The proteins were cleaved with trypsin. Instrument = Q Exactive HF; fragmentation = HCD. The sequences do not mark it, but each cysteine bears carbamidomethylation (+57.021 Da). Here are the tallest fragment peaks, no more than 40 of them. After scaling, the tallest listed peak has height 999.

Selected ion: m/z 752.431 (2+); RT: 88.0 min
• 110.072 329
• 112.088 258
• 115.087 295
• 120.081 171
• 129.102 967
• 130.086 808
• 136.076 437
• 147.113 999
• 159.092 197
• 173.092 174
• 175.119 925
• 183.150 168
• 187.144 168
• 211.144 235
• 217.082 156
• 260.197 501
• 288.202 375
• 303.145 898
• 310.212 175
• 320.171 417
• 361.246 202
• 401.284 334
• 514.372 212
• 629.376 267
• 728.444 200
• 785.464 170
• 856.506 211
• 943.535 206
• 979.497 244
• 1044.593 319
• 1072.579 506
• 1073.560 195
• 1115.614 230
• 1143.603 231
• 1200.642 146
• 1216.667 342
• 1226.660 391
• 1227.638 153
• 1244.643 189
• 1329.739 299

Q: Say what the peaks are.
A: {"y1": 147.113, "y2": 260.197, "y3": 361.246, "b2": 320.171, "b5": 629.376, "b6": 728.444, "b7": 785.464, "b8": 856.506, "b9": 943.535, "b10": 1072.579, "b11": 1143.603, "y1-H2O": 129.102, "y1-NH3": 130.086, "b2-NH3": 303.145, "b12-H2O": 1226.660, "b12-NH3": 1227.638, "a11": 1115.614, "int. AT": 173.092, "int. PL-CO": 183.150, "int. PL": 211.144, "int. SE": 217.082, "int. PLV": 310.212, "Imm-R-NH3": 112.088, "Imm-Y": 136.076}

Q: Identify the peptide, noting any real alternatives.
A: YRPLVVGASEATLK 99%

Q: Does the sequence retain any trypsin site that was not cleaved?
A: Missed sites: 0.

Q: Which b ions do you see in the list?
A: b2, b5, b6, b7, b8, b9, b10 and b11.

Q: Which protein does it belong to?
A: Uncharacterized protein (CHLRE_01g025400v5, A0A2K3E6E5), residues 4680 to 4693.